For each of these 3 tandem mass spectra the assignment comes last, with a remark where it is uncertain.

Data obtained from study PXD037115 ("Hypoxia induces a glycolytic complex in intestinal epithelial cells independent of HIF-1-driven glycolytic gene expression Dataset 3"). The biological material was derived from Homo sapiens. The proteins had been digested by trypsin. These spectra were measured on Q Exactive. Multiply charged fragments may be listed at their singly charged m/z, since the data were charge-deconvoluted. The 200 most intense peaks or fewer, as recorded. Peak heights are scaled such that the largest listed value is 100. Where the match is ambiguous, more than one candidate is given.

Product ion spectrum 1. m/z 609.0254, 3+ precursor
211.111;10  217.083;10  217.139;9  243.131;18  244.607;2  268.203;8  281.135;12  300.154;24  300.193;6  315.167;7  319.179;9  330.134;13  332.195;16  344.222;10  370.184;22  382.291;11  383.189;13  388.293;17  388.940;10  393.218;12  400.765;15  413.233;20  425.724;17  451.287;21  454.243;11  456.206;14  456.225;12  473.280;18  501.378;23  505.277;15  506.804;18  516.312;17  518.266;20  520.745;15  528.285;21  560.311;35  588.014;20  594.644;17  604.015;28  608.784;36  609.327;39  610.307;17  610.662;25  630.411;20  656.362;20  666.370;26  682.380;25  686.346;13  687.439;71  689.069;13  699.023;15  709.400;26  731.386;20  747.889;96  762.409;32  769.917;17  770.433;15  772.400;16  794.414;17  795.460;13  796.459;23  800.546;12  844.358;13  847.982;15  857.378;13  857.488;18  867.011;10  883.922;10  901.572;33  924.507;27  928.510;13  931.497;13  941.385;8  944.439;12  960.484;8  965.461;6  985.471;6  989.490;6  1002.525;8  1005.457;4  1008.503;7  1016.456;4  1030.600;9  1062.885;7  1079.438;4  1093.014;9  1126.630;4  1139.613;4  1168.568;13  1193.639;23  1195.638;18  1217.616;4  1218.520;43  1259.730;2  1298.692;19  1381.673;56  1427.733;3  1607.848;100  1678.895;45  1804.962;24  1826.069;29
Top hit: ILS[Dehydrated]ISADIETIGEILKK (speculative); ILSIS[Dehydrated]ADIETIGEILKK (speculative); ILSISAD[Dehydrated]IETIGEILKK (speculative)
Fragment ions, taking the likeliest candidate:
- 268.203: a(3)
- 344.222: y(6)(2+)
- 388.293: y(3)
- 400.765: y(7)(2+)
- 451.287: y(8)(2+)
- 501.378: y(4)
- 506.804: y(9)-18(2+)
- 630.411: y(5)
- 682.380: b(7)
- 687.439: y(6)
- 795.460: b(8)
- 847.982: y(16)-17(2+)
- 901.572: y(8)
- 924.507: b(9)
- 1030.600: y(9)
- 1195.638: b(12)

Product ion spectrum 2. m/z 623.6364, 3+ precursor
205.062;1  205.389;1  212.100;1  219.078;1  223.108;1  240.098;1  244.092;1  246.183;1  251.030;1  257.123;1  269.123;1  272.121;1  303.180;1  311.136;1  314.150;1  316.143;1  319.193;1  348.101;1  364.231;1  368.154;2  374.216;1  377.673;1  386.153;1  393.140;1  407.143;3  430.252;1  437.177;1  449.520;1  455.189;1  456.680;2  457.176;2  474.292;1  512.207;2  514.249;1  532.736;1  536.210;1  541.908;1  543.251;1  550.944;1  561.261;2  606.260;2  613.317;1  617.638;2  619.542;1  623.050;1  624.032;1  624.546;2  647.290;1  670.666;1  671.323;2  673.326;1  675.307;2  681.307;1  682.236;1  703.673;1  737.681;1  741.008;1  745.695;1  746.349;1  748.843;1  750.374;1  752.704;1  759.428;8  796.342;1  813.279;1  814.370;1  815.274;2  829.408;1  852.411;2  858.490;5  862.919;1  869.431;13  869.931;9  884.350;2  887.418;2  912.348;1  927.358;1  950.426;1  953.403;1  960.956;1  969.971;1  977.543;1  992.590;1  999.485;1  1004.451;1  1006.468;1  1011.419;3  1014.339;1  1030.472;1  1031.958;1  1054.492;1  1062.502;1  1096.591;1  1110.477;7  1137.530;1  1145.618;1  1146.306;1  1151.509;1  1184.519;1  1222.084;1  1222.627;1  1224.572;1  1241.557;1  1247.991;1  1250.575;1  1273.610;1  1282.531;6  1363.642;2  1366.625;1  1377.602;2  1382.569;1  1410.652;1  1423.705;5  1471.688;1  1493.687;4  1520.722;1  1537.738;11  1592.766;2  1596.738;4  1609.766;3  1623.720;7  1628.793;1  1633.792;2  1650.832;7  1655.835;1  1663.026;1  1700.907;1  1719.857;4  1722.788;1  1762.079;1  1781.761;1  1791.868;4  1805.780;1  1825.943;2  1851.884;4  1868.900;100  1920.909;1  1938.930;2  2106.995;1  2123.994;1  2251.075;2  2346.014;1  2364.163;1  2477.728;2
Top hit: MSINAEEVVVGDLVEVK + a calcium ion in place of two protons (+37.947 Da) (site open) (good)
Fragment ions:
- 219.078: b(2)
- 246.183: y(2)
- 314.150: b(3)-18
- 474.292: y(4)
- 550.944: y(15)(3+)
- 617.638: precursor-18(3+)
- 759.428: y(7)
- 813.279: b(7)
- 858.490: y(8)
- 869.431: y(16)(2+)
- 869.931: y(16)(2+) isotope
- 884.350: a(8)
- 912.348: b(8)
- 1011.419: b(9)
- 1110.477: b(10)
- 1282.531: b(12)
- 1377.602: b(13)-18
- 1423.705: y(13)
- 1520.722: y(14)-17
- 1537.738: y(14)
- 1623.720: b(15)
- 1633.792: y(15)-17
- 1650.832: y(15)
- 1719.857: y(16)-18
- 1722.788: b(16)
- 1868.900: precursor

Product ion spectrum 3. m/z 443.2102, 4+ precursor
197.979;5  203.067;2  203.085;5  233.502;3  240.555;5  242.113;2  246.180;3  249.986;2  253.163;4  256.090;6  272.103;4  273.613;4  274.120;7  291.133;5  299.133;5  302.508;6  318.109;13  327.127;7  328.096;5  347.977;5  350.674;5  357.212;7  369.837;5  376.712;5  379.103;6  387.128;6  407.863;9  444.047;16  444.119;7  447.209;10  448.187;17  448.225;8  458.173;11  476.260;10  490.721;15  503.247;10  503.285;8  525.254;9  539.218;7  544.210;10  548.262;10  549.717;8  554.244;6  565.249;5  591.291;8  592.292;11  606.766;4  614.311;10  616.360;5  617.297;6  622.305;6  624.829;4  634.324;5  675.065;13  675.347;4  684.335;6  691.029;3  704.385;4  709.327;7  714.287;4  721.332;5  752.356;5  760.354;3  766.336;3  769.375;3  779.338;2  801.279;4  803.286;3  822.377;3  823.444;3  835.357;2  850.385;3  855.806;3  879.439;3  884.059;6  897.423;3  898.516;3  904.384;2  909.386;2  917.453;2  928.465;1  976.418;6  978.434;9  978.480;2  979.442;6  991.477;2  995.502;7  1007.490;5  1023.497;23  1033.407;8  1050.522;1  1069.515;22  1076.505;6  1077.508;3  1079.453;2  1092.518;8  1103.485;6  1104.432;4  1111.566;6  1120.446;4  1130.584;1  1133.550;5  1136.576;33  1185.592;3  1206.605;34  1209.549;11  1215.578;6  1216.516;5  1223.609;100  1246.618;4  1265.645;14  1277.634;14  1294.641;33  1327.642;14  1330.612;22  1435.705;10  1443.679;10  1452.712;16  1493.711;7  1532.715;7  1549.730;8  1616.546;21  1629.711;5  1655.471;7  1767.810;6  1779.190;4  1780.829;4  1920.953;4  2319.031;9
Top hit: MADSAASLEQQLEQVK + a sodium ion in place of a proton (+21.982 Da) (site open) (good)
Fragment ions:
- 203.085: b(2)
- 246.180: y(2)
- 318.109: b(3)
- 357.212: y(3)-17
- 387.128: b(4)-18
- 458.173: b(5)-18
- 503.247: y(8)-18(2+)
- 503.285: y(4)
- 616.360: y(5)
- 1023.497: y(8)
- 1136.576: y(9)
- 1223.609: y(10)
- 1277.634: y(11)-17
- 1294.641: y(11)
- 1435.705: y(13)-17
- 1452.712: y(13)
- 1549.730: y(14)-18